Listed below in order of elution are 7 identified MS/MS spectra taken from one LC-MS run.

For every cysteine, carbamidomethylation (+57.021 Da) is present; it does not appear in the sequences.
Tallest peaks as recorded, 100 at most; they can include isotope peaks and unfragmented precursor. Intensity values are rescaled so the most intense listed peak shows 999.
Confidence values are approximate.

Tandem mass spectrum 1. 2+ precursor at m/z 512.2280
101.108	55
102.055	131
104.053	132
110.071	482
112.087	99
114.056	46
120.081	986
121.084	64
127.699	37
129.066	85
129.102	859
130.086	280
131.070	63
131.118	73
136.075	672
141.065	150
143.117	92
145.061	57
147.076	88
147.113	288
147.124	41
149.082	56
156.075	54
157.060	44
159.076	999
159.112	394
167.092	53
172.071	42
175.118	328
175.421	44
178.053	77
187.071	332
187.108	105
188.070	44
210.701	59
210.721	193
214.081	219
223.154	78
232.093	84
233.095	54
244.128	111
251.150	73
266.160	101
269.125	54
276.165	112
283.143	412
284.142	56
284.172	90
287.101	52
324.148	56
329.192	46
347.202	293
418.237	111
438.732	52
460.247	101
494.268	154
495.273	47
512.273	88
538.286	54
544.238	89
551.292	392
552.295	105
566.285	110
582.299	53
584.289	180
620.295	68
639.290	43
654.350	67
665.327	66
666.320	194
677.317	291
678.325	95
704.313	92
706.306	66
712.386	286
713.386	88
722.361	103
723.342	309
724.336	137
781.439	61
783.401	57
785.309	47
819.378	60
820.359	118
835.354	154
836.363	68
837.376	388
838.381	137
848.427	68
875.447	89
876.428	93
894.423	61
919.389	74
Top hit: DANGN[Deamidated]GFATR (secure)
Calculated monoisotopic mass: 1022.4417 Da
Bonds covered: 8 of 9
Assigned peaks:
* 112.09 = imm R-NH3
* 120.08 = imm F
* 121.08 = imm F iso1
* 159.08 = a2
* 175.12 = y1
* 187.07 = b2
* 276.17 = y2
* 329.19 = y3-H2O
* 347.20 = y3
* 494.27 = y4
* 495.27 = y4 iso1
* 551.29 = y5
* 552.30 = y5 iso1
* 666.32 = y6
* 706.31 = y7-NH3
* 723.34 = y7
* 819.38 = y8-H2O
* 820.36 = y8-NH3
* 837.38 = y8
* 838.38 = y8 iso1

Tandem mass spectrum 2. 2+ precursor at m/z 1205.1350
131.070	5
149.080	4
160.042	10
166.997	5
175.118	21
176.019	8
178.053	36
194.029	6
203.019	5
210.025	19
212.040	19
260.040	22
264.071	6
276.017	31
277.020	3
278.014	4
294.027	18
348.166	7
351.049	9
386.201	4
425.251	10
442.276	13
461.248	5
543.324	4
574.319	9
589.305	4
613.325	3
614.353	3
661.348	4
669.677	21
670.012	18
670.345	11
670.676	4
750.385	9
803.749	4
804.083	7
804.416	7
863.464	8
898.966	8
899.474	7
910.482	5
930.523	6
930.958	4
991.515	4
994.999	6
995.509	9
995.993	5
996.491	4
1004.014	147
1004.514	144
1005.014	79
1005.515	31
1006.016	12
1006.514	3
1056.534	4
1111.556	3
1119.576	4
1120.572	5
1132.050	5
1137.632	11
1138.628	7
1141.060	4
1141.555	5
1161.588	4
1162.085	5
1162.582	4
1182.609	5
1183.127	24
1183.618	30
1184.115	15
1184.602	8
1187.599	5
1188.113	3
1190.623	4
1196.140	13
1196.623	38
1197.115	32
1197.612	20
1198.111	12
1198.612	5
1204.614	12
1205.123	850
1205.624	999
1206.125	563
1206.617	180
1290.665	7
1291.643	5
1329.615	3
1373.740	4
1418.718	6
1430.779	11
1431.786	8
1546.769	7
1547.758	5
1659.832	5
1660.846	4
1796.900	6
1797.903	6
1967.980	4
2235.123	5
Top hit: GIQSQVHLQQSGSELRSPGSSVK (probable)
Calculated monoisotopic mass: 2408.2408 Da
Bonds covered: 11 of 22
Assigned peaks:
* 386.20 = b4
* 574.32 = y6
* 613.33 = b6
* 661.35 = y7
* 750.39 = b7
* 863.46 = b8
* 898.97 = y17^2
* 899.47 = y17^2 iso1
* 930.52 = y9
* 991.52 = b9
* 995.51 = b19^2
* 1004.01 = y19-NH3^2
* 1004.51 = y19-NH3^2 iso1
* 1005.01 = y19-NH3^2 iso2
* 1005.52 = y19-NH3^2 iso3
* 1111.56 = y21-NH3^2
* 1119.58 = b10
* 1120.57 = b10 iso1
* 1132.05 = b22^2
* 1196.14 = precursor-H2O^2
* 1196.62 = precursor-NH3^2
* 1197.12 = precursor-NH3^2 iso1
* 1197.61 = precursor-NH3^2 iso2
* 1198.11 = precursor-NH3^2 iso3
* 1205.12 = precursor^2
* 1205.62 = precursor^2 iso1
* 1206.13 = precursor^2 iso2
* 1206.62 = precursor^2 iso3
* 1290.67 = y13
* 1418.72 = y14
* 1546.77 = y15
* 1659.83 = y16
* 1660.85 = y16 iso1
* 1796.90 = y17
* 1797.90 = y17 iso1

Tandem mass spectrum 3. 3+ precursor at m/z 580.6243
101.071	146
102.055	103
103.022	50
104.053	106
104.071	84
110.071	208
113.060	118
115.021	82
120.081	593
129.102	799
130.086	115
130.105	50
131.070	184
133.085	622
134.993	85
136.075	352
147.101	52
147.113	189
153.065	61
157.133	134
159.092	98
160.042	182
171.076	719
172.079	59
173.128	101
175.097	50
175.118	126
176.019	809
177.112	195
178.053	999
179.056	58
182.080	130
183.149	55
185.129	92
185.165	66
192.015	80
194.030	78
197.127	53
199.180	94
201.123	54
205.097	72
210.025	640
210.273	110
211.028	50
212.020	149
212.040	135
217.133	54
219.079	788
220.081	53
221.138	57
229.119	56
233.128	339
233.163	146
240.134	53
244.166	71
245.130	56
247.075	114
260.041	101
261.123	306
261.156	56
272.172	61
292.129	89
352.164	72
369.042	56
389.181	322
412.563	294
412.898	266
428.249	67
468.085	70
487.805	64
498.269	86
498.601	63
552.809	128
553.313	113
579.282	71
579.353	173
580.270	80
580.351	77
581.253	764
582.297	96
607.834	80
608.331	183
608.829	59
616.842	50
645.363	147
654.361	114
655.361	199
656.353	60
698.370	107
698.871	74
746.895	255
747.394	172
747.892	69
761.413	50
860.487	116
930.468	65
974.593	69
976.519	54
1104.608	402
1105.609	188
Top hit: DMPYQPFSKGDRLGK selected as M+1 (secure)
Calculated monoisotopic mass: 1737.8508 Da
Bonds covered: 7 of 14
Assigned peaks:
* 101.07 = imm Q
* 104.05 = imm M
* 120.08 = imm F
* 129.10 = y1-H2O
* 130.09 = y1-NH3
* 130.11 = y1-H2O iso1
* 136.08 = imm Y
* 147.11 = y1
* 219.08 = a2
* 220.08 = a2 iso1
* 247.08 = b2
* 389.18 = int. PYQ
* 498.27 = y13^3
* 498.60 = y13^3 iso1
* 552.81 = y10^2
* 553.31 = y10^2 iso1
* 607.83 = y11-H2O^2
* 608.33 = y11-NH3^2
* 608.83 = y11-NH3^2 iso1
* 616.84 = y11^2
* 645.36 = y6
* 698.37 = y12^2
* 698.87 = y12^2 iso1
* 746.90 = y13^2
* 747.39 = y13^2 iso1
* 747.89 = y13^2 iso2
* 860.49 = y8
* 1104.61 = y10
* 1105.61 = y10 iso1

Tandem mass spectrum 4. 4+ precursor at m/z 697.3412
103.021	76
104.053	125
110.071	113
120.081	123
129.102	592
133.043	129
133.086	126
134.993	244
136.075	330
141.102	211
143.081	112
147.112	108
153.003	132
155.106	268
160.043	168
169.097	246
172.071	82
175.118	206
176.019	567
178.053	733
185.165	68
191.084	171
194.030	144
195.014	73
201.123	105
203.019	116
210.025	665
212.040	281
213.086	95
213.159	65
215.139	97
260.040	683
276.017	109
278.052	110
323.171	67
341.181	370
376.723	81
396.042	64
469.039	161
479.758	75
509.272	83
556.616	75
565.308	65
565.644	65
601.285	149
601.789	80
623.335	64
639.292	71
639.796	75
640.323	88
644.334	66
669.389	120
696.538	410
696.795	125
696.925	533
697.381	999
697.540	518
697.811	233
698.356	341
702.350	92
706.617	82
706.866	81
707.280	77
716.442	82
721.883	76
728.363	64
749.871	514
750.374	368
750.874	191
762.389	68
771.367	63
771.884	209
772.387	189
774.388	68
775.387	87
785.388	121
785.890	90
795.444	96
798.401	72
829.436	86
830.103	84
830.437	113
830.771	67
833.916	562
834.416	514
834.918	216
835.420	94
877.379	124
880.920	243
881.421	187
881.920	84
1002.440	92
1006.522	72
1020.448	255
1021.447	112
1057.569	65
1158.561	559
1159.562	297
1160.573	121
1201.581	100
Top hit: ELAKSEMCAVPAPDKPALSEEEVER selected as M+1 (probable)
Calculated monoisotopic mass: 2784.3310 Da
Bonds covered: 7 of 24
Assigned peaks:
* 104.05 = imm M
* 133.04 = imm C(cam)
* 175.12 = y1
* 215.14 = a2
* 341.18 = int. PDK
* 509.27 = int. PAPDK
* 640.32 = b6-H2O
* 749.87 = y13^2
* 750.37 = y13^2 iso1
* 750.87 = y13^2 iso2
* 771.37 = b7-H2O
* 785.39 = y14^2
* 785.89 = y14^2 iso1
* 833.92 = y15^2
* 834.42 = y15^2 iso1
* 834.92 = y15^2 iso2
* 835.42 = y15^2 iso3
* 877.38 = y7
* 1002.44 = b9-H2O
* 1020.45 = b9
* 1021.45 = b9 iso1
* 1158.56 = y10
* 1159.56 = y10 iso1
* 1160.57 = y10 iso2

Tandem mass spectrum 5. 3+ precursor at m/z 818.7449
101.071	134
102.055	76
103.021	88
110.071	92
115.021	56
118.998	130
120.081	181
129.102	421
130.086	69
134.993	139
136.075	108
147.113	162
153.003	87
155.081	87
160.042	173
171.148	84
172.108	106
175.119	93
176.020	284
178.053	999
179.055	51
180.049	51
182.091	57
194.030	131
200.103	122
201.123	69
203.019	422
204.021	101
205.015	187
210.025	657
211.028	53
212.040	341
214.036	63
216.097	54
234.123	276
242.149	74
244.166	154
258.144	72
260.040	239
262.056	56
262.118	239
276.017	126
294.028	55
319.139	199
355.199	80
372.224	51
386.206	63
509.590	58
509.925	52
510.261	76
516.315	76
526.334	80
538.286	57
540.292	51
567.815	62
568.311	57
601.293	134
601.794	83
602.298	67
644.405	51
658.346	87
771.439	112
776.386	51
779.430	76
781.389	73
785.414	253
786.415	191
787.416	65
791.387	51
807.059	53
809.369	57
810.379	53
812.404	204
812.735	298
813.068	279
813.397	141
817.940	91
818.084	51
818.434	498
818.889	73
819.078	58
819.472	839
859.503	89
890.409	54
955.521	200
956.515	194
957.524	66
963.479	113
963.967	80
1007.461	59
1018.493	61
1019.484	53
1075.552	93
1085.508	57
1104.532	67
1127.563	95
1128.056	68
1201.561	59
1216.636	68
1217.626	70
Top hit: QASLQSEKTEFESESQKLQQK selected as M+1 (secure)
Calculated monoisotopic mass: 2452.2082 Da
Bonds covered: 8 of 20
Assigned peaks:
* 101.07 = a1
* 102.06 = imm E
* 120.08 = imm F
* 129.10 = y1-H2O
* 130.09 = y1-NH3
* 147.11 = y1
* 172.11 = a2
* 182.09 = b2-H2O
* 200.10 = b2
* 258.14 = y2-NH3
* 386.21 = y3-NH3
* 510.26 = b5-H2O
* 516.32 = y4
* 538.29 = y9^2
* 644.41 = y5
* 791.39 = y13^2
* 812.40 = precursor-H2O^3
* 812.74 = precursor-H2O^3 iso1
* 813.07 = precursor-H2O^3 iso2
* 813.40 = precursor-H2O^3 iso3
* 859.50 = y7
* 963.48 = y16^2
* 1018.49 = y17-H2O^2
* 1075.55 = y18-NH3^2
* 1085.51 = b10-NH3
* 1127.56 = y19^2
* 1128.06 = y19^2 iso1

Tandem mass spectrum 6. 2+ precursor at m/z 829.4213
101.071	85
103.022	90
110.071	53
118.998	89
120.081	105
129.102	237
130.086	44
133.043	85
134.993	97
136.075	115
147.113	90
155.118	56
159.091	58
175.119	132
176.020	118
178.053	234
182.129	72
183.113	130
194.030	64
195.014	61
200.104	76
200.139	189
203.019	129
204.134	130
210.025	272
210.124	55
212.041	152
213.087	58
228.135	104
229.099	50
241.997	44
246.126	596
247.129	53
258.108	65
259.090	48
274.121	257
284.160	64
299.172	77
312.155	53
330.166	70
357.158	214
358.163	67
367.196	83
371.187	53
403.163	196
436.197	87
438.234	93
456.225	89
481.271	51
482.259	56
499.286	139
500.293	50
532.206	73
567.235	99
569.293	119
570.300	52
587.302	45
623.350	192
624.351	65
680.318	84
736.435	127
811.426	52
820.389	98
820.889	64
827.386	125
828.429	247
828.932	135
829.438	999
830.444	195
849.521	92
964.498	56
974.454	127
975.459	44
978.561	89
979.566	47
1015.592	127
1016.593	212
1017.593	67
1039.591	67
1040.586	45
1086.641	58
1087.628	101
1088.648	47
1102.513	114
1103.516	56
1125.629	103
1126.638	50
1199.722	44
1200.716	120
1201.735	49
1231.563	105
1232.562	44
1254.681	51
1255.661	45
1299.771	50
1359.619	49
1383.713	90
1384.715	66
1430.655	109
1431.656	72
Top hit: CLEEFELLGKAYGK selected as M+1 (secure)
Calculated monoisotopic mass: 1655.8229 Da
Bonds covered: 11 of 13
Assigned peaks:
* 120.08 = imm F
* 129.10 = y1-H2O
* 130.09 = y1-NH3
* 133.04 = a1
* 136.08 = imm Y
* 147.11 = y1
* 204.13 = y2
* 246.13 = a2
* 247.13 = a2 iso1
* 274.12 = b2
* 367.20 = y3
* 403.16 = b3
* 438.23 = y4
* 481.27 = y9-NH3^2
* 532.21 = b4
* 623.35 = y6
* 624.35 = y6 iso1
* 736.44 = y7
* 849.52 = y8
* 978.56 = y9
* 979.57 = y9 iso1
* 1125.63 = y10
* 1126.64 = y10 iso1
* 1254.68 = y11
* 1383.71 = y12
* 1384.72 = y12 iso1

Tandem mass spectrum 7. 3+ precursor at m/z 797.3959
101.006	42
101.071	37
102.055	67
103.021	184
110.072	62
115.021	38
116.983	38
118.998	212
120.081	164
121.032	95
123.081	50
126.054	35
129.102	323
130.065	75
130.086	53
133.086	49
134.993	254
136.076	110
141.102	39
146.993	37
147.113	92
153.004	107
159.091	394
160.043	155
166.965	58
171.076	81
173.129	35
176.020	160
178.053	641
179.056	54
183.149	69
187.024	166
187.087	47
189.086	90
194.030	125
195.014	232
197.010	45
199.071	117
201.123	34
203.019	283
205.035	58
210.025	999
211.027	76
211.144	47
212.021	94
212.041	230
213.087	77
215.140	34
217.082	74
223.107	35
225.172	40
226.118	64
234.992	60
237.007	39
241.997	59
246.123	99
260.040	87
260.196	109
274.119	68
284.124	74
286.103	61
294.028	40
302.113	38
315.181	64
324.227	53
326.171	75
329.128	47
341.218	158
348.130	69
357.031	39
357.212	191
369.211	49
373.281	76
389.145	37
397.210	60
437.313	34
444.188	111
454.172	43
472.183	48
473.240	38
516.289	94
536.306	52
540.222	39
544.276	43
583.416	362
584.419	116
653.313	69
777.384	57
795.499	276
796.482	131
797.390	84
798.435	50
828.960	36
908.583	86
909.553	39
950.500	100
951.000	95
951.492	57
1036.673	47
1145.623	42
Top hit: ESSWDEDNGFWKIPDPIILK selected as M+1 (secure)
Calculated monoisotopic mass: 2388.1638 Da
Bonds covered: 9 of 19
Assigned peaks:
* 102.06 = a1
* 120.08 = imm F
* 129.10 = y1-H2O
* 130.09 = y1-NH3
* 147.11 = y1
* 159.09 = imm W
* 189.09 = a2
* 199.07 = b2-H2O
* 217.08 = b2
* 260.20 = y2
* 286.10 = b3-H2O
* 324.23 = int. PII
* 326.17 = int. IPD
* 341.22 = y6-NH3^2
* 373.28 = y3
* 389.15 = int. SWD
* 437.31 = int. PIIL
* 472.18 = b4-H2O
* 536.31 = int. PDPII
* 583.42 = y5
* 584.42 = y5 iso1
* 795.50 = y7
* 908.58 = y8
* 950.50 = y16^2
* 951.00 = y16^2 iso1
* 1036.67 = y9

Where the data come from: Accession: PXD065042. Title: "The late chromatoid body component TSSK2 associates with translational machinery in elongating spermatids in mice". The biological source of the sample is Mus musculus. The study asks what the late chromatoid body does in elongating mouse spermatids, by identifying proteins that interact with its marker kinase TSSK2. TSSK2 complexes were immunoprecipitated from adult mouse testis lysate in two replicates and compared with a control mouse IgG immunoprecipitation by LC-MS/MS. Recorded for this sample: strain: C57BL/6; material: testis lysate; treatment: anti-TSSK2 immunoprecipitation; extract: co-immunoprecipitation on Protein G beads. Digestion enzyme: trypsin. Acquisition details: instrument Q Exactive HF, fragmentation HCD.